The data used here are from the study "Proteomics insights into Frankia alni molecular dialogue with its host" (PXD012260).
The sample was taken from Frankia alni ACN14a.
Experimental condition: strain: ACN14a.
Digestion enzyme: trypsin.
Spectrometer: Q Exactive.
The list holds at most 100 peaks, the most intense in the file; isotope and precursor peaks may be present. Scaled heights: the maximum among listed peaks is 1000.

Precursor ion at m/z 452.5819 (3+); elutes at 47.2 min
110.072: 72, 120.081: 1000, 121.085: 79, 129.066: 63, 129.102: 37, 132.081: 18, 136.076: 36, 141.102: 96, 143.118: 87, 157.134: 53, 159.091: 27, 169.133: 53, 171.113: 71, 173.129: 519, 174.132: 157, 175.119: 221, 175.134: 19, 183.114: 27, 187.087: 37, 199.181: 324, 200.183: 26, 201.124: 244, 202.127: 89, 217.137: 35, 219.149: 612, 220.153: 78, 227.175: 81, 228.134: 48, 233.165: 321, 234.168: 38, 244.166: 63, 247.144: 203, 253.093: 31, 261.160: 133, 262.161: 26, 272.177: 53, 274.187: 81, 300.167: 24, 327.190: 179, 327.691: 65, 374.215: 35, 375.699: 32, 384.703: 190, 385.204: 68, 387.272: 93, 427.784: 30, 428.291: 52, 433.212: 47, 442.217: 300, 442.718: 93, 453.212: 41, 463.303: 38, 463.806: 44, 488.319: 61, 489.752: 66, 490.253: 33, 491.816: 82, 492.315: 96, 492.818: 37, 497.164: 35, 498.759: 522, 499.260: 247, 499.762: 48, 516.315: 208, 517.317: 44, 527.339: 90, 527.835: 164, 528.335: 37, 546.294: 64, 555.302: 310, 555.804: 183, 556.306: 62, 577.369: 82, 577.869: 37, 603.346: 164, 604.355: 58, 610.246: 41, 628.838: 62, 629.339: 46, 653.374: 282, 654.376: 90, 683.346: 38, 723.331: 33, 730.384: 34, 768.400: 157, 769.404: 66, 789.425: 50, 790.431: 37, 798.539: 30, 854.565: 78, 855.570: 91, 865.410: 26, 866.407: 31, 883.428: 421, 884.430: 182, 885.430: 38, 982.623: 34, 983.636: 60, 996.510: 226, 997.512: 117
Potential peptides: {"VFLLDDHEIVR": 0.99}
PTMs: none
Elemental formula: C62H98N16O18
Calculated mass: 1354.7245 Da
Error: -0.5 ppm
Share of listed intensity explained: 69%
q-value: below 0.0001
Source protein: Two-component system response regulator (FRAAL3783, Q0RJ86)
Protein's organism: Frankia alni
Order taken from the database: none
Matched peaks: Imm-H = 110.072, Imm-F = 120.081, Imm-F isotope = 121.085, y(1) = 175.119, internal LL-CO = 199.181, internal LL-CO isotope = 200.183, a(2) = 219.149, a(2) isotope = 220.153, internal LL = 227.175, internal FL-CO = 233.165, internal FL-CO isotope = 234.168, b(2) = 247.144, internal DH = 253.093, internal FL = 261.160, internal FL isotope = 262.161, y(2) = 274.187, y(5)^2+ = 327.190, y(5)^2+ isotope = 327.691, y(6)-H2O^2+ = 375.699, y(6)^2+ = 384.703, y(6)^2+ isotope = 385.204, y(3) = 387.272, y(7)-H2O^2+ = 433.212, y(7)^2+ = 442.217, y(7)^2+ isotope = 442.718, y(8)-H2O^2+ = 489.752, y(8)-H2O^2+ isotope = 490.253, internal DDHE = 497.164, y(8)^2+ = 498.759, y(8)^2+ isotope = 499.260, y(8)^2+ 2nd isotope = 499.762, y(4) = 516.315, y(4) isotope = 517.317, y(9)-H2O^2+ = 546.294, y(9)^2+ = 555.302, y(9)^2+ isotope = 555.804, y(9)^2+ 2nd isotope = 556.306, y(10)^2+ = 628.838, y(10)^2+ isotope = 629.339, y(5) = 653.374, y(5) isotope = 654.376, y(6) = 768.400, y(6) isotope = 769.404, y(7)-H2O = 865.410, y(7)-NH3 = 866.407, y(7) = 883.428, y(7) isotope = 884.430, y(7) 2nd isotope = 885.430, y(8) = 996.510, y(8) isotope = 997.512